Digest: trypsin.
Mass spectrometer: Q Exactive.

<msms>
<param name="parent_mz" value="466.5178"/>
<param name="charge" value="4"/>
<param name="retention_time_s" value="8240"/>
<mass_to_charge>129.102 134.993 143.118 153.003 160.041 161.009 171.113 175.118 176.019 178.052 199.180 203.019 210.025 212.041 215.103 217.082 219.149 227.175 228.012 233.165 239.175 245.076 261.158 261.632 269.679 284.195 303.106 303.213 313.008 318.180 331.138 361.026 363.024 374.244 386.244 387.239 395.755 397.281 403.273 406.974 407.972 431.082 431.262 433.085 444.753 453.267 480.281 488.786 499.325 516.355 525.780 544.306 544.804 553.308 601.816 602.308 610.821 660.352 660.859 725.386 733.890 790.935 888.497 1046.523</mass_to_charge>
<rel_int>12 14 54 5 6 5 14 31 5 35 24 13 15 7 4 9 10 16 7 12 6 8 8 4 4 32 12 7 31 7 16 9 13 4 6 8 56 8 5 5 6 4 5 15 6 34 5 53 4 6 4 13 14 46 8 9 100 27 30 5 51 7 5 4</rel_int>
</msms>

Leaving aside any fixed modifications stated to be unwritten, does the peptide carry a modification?
No modification to report.

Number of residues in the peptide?
The peptide is 16 residues long.

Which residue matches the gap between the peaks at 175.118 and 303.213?
The step is 128.095; lysine (K) has residue mass 128.095 and matches it.

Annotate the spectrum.
a2 143.118; b2 171.113; y1 175.118; internal-LL-CO 199.180; internal-VD 215.103; internal-DE-CO 217.082; internal-LL 227.175; internal-LF-CO 233.165; internal-DE 245.076; internal-LF 261.158; b3 284.195; y2 303.213; internal-LLF 374.244; y6-NH3²⁺ 387.239; y6²⁺ 395.755; b4 397.281; y7-NH3²⁺ 444.753; y7²⁺ 453.267; y8²⁺ 488.786; y9-H2O²⁺ 544.306; y9-H2O²⁺ iso1 544.804; y9²⁺ 553.308; y10-H2O²⁺ 601.816; y10-NH3²⁺ 602.308; y10²⁺ 610.821; y11²⁺ 660.352; y11²⁺ iso1 660.859; y12²⁺ 733.890; y7-NH3 888.497

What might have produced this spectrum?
{"GLLLFVDEADAFLRKR": "99%"}